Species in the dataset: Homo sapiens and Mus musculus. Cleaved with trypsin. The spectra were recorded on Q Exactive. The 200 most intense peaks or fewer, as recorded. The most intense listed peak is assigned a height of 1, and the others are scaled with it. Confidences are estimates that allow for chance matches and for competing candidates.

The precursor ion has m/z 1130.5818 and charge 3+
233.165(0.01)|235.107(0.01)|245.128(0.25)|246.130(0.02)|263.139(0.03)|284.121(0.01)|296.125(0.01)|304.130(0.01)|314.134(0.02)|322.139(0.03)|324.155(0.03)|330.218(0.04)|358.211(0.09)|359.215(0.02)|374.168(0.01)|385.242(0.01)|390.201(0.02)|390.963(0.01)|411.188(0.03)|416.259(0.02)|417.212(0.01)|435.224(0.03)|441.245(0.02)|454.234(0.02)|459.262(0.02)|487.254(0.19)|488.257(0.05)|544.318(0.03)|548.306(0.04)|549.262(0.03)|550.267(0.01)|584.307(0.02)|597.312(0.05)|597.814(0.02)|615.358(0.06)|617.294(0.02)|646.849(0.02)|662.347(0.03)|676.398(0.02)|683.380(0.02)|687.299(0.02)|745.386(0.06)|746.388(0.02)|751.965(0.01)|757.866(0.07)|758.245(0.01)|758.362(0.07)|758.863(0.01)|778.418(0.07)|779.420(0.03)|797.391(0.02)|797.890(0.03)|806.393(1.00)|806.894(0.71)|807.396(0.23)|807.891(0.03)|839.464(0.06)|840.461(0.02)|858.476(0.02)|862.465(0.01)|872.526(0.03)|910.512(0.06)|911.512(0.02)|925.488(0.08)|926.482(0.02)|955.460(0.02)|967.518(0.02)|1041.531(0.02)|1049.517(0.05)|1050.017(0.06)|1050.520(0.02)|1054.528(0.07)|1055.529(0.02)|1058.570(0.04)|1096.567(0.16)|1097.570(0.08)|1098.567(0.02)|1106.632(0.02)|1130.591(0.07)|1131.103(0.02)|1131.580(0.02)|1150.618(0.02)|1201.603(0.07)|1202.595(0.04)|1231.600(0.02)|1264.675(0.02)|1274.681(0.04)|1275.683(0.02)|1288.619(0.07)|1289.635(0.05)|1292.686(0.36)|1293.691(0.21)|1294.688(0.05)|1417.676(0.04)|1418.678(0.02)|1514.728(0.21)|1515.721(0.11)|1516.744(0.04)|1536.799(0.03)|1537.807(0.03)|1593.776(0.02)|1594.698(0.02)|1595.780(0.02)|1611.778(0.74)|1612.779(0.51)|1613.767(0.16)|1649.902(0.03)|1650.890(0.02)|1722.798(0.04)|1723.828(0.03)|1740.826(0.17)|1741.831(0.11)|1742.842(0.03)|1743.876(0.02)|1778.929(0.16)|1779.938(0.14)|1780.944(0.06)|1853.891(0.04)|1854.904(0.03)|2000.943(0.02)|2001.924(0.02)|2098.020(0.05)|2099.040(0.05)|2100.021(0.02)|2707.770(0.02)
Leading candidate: YASLLKYAGEPVPFIEPPESFEFYAQQLR
Certainty: 0.90
Elemental formula: C162H233N35O45
Share of listed intensity explained: 87%
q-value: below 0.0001
Source protein: Leucine-rich PPR motif-containing protein, mitochondrial (LRPPRC, P42704)
Position in protein: 1359-1387
Measured neutral mass: 3388.724 Da
Annotation:
235.11,b2
245.13,internal PF
246.13,internal PF isotope
296.13,internal PES-H2O
304.13,b3-H2O
314.13,internal PES
322.14,b3
324.16,internal EPP
358.21,internal PFI
359.22,internal PFI isotope
385.24,internal ASLL
390.20,internal FIE
411.19,internal PPES
416.26,y3
417.21,b4-H2O
435.22,b4
441.25,internal PVPF
487.25,internal PFIE
488.26,internal PFIE isotope
544.32,y4
548.31,b5
584.31,internal PFIEP
597.31,b11 2+
597.81,b11 2+ isotope
615.36,y5
646.85,b12 2+
676.40,b6
687.30,internal PPESFE
757.87,y12 2+
758.36,y12 2+ isotope
758.86,y12 2+ 2nd isotope
778.42,y6
779.42,y6 isotope
797.39,y13-H2O 2+
797.89,y13-NH3 2+
806.39,y13 2+
806.89,y13 2+ isotope
807.40,y13 2+ 2nd isotope
807.89,y13 2+ 3rd isotope
839.46,b7
840.46,b7 isotope
910.51,b8
911.51,b8 isotope
925.49,y7
967.52,b9
1049.52,y17 2+
1050.02,y17 2+ isotope
1050.52,y17 2+ 2nd isotope
1054.53,y8
1055.53,y8 isotope
1096.57,b10
1097.57,b10 isotope
1098.57,b10 2nd isotope
1201.60,y9
1231.60,y21-H2O 2+
1274.68,b12-H2O
1275.68,b12-H2O isotope
1288.62,y10
1292.69,b12
1293.69,b12 isotope
1294.69,b12 2nd isotope
1417.68,y11
1418.68,y11 isotope
1514.73,y12
1515.72,y12 isotope
1536.80,b14
1537.81,b14 isotope
1593.78,y13-H2O
1611.78,y13
1612.78,y13 isotope
1649.90,b15
1722.80,y14-H2O
1740.83,y14
1741.83,y14 isotope
1742.84,y14 2nd isotope
1778.93,b16
1779.94,b16 isotope
1780.94,b16 2nd isotope
1853.89,y15
1854.90,y15 isotope
2000.94,y16
2098.02,y17
2099.04,y17 isotope